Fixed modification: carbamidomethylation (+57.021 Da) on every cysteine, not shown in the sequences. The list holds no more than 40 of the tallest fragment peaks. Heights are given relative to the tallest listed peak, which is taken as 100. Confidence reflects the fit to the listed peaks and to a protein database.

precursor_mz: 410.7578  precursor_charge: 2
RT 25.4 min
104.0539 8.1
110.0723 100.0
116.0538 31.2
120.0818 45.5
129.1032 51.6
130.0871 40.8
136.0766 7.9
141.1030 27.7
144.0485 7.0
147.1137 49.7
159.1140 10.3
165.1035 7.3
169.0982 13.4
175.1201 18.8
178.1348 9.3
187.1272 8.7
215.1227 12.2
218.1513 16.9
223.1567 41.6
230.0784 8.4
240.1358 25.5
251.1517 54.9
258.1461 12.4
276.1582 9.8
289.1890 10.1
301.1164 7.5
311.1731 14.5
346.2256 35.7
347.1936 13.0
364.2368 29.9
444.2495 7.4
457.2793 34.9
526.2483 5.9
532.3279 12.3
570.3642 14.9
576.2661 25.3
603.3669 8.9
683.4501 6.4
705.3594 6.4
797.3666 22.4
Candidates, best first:
  HLIPAAAK | confident, 99%
Modified residues: none | Chemical formula: C38H65N11O9 | Precursor mass error: +5.3 ppm | Matched intensity: 67% | Bonds covered: 6 of 7 | Protein match: Lon protease homolog, mitochondrial (PIM1, Q5A6N1) | Position in protein: 698-705 | Protein's organism: Candida albicans | Measured neutral mass: 819.501 Da | Stretches of unproven order: P4-A5
Fragment ions: 110.0723 -> imm(H), 129.1032 -> y1-H2O, 130.0871 -> y1-NH3, 141.1030 -> int PA-CO, 147.1137 -> y1, 169.0982 -> int PA, 218.1513 -> y2, 223.1567 -> a2, 240.1358 -> int PAA, 251.1517 -> b2, 289.1890 -> y3, 311.1731 -> int PAAA, 346.2256 -> b3-H2O, 364.2368 -> b3, 457.2793 -> y5, 532.3279 -> b5, 570.3642 -> y6, 603.3669 -> b6, 683.4501 -> y7

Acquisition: Source species: Candida albicans. Conditions of this sample: material: isolated mitochondria; extract: FASP trypsin digest. Protein cleavage by trypsin. Measured on LTQ Orbitrap Elite (HCD).